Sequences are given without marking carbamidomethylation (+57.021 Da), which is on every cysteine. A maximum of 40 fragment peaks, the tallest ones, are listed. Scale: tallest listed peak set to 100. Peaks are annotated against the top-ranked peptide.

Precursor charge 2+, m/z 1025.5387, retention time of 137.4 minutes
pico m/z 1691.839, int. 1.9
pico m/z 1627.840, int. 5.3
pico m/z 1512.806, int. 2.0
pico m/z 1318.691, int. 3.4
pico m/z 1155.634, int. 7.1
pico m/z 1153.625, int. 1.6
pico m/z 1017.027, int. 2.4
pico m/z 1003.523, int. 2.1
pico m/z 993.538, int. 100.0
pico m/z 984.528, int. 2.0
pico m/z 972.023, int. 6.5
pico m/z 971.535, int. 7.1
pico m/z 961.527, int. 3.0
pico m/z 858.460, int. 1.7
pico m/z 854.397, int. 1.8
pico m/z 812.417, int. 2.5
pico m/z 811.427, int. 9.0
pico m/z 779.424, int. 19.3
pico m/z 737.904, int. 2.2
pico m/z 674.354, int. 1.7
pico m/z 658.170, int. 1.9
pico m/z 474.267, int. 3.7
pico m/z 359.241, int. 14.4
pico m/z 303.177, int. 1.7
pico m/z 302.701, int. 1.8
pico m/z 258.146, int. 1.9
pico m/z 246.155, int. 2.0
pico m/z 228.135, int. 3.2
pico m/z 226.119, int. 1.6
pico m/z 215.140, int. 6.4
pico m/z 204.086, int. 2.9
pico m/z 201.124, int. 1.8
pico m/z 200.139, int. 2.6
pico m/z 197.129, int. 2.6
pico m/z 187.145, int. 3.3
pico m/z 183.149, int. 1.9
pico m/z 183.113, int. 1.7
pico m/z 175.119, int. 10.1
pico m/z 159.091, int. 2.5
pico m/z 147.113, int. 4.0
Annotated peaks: y(1) +R 175.119 | y(2) +A 246.155 | y(3) +I 359.241 | y(4) +D 474.267 | y(6) +AE 674.354 | y(8) +AI 858.460 | y(9) +L 971.535 | y(11) +PS 1155.634 | y(12) +Y 1318.691 | y(13)++ +R 737.904 | y(14)++ +M(+15.99) 811.427 | b(2) +TL 215.140 | b(15) 1691.839 | y(14)-CH4SO++ 779.424 | b(2)-H2O 197.129 | b(14)-CH4SO 1512.806 | b(15)-CH4SO 1627.840 | a(2) 187.145 | precursor-CH4SO++ 993.538 | precursor-NH3++ 1017.027
Peptide matches:
#1 TLVDM(+15.99)RYPSLAIAEDIAR (almost certain)
Modifications: oxidation on M5 | Formula: C89H148N24O29S | Theoretical neutral mass: 2049.0565 Da | Explained intensity: 81% | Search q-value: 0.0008 | Protein match: Vitellogenin-6 (vit-6, P18948) | Location: 449-466 | Organism: Caenorhabditis elegans | Residues whose order the peaks leave open: T1-L2, V3-D4, P8-S9, A11-I12, A13-E14

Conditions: Species listed for the study: Caenorhabditis elegans and Homo sapiens. Proteolytic enzyme: trypsin. Fragmentation was carried out by HCD, with Q Exactive HF as the instrument.